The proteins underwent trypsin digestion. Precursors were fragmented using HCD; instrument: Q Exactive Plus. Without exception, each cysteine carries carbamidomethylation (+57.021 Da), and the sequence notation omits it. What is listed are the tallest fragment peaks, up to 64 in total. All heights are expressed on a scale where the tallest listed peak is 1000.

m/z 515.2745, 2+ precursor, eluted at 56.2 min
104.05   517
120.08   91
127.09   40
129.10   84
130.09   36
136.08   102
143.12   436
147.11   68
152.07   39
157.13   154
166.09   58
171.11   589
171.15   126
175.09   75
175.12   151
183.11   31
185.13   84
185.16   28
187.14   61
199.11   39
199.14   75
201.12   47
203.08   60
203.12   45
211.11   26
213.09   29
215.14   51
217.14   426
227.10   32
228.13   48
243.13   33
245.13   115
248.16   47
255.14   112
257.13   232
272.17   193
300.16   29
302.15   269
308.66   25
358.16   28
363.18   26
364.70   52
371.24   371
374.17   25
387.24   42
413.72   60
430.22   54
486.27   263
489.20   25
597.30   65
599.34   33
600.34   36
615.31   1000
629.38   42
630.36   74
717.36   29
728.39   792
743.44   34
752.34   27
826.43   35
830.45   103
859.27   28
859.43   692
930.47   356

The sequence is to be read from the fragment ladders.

Precursor m/z = 515.2745, charge = 2+, neutral mass = 1028.534 Da.

Series: y; read from: C-terminus; start: water plus a proton (19.018):
y1 175.12: +156.10 = R
y2 272.17: +97.05 = P
y3 371.24: +99.07 = V
y4 486.27: +115.03 = D
y5 615.31: +129.04 = E
y6 728.39: +113.08 = L/I
y7 859.43: +131.04 = M
y8 930.47: +71.04 = A
Last y ion to MH+: 99.07 = V

Stepping through the b ions from the N-terminus, beginning from a proton (1.007):
b2 171.11: +170.10 = a gap (could be A + V, or G + L/I, in either order)
b3 302.15: +131.04 = M

It matches VAMIEDVPR, which is 1028.532 Da by calculation. Note that the steps do not separate L from I.

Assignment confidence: 0.99
Interpreted peaks:
ion	m/z
y5	615.31
y6	728.39
y7	859.43
b2	171.11
imm M	104.05
a2	143.12
internal-MI-CO	217.14
y3	371.24
y8	930.47
b3	302.15
y4	486.27
y2	272.17
y1	175.12
internal-MI	245.13
y2-NH3	255.14
internal-AM-CO	175.09
y5-H2O	597.30
internal-AM	203.08
y7 2+	430.22
y6 2+	364.70
internal-IE-CO	215.14
internal-IE	243.13
internal-IED	358.16
internal-MIED	489.20
internal-MIE	374.17